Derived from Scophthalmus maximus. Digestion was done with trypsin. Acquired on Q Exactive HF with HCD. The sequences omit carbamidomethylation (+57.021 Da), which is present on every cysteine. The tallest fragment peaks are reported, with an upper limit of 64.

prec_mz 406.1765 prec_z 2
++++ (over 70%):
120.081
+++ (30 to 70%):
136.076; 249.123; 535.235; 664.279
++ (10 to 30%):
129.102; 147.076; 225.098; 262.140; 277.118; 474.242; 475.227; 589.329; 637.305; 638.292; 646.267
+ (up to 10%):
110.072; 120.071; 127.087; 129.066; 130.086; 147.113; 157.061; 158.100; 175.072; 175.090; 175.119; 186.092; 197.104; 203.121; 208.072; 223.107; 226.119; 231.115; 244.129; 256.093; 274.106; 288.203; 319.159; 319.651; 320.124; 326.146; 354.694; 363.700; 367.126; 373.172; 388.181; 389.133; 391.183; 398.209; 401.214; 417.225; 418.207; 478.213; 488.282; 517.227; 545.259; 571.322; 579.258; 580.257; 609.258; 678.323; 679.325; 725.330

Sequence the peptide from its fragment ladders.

The 2+ precursor at m/z 406.1765 corresponds to a neutral mass of 810.338 Da.

Reading the y ions from the C-terminus, with water plus a proton (19.018) as the start:
y1 147.113: +128.095 = K
y2 262.140: +115.027 = D
y3 391.183: +129.043 = E
y4 478.213: +87.030 = S
y5 535.235: +57.022 = G
y6 664.279: +129.044 = E
Going from the last y ion to the whole peptide (MH+): 147.07 = F

The matched peptide reads FEGSEDK and has a calculated mass of 810.340 Da.

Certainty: secure
Annotated peaks:
- immonium F, 120.081
- y1-H2O, 129.102
- y1-NH3, 130.086
- y1, 147.113
- y2-H2O, 244.129
- a2, 249.123
- internal-EGS-H2O, 256.093
- y2, 262.140
- internal-EGS, 274.106
- b2, 277.118
- y3-H2O, 373.172
- internal-GSED, 389.133
- y3, 391.183
- y4, 478.213
- y5-H2O, 517.227
- y5, 535.235
- y6-H2O, 646.267
- y6, 664.279